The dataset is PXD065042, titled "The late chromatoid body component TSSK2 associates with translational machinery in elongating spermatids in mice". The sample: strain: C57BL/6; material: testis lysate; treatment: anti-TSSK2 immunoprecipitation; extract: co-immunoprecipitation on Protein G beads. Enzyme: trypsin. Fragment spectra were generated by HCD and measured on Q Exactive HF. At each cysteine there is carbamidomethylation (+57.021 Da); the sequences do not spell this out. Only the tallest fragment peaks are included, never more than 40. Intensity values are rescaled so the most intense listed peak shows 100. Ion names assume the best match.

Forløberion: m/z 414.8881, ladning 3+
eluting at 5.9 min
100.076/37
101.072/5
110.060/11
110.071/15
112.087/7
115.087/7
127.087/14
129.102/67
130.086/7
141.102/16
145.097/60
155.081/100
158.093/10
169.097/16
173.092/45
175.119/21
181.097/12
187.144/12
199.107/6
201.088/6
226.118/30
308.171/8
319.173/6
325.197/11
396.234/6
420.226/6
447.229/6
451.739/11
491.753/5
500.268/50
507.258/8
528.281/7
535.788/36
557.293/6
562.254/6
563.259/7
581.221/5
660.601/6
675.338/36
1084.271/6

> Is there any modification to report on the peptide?
No, none.

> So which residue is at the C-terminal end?
Arginine (R)

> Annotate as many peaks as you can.
- 175.119: y(1) +R
- 319.173: y(3) +SG
- 420.226: y(4) +T
- 507.258: y(5) +S
- 675.338: y(7) +PA
- 451.739: y(9)²⁺ +AR
- 500.268: y(10)²⁺ +P
- 535.788: y(11)²⁺ +A
- 173.092: b(2) +AT
- 158.093: y(1)-NH3
- 491.753: y(10)-NH3²⁺
- 155.081: b(2)-H2O
- 226.118: b(3)-H2O
- 145.097: a(2)
- 141.102: int. AP-CO
- 169.097: int. AP
- 325.197: int. PAR
- 396.234: int. APAR
- 112.087: R-NH3 immonium

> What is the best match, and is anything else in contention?
ATAPARPASTSGR (prob. 0.99)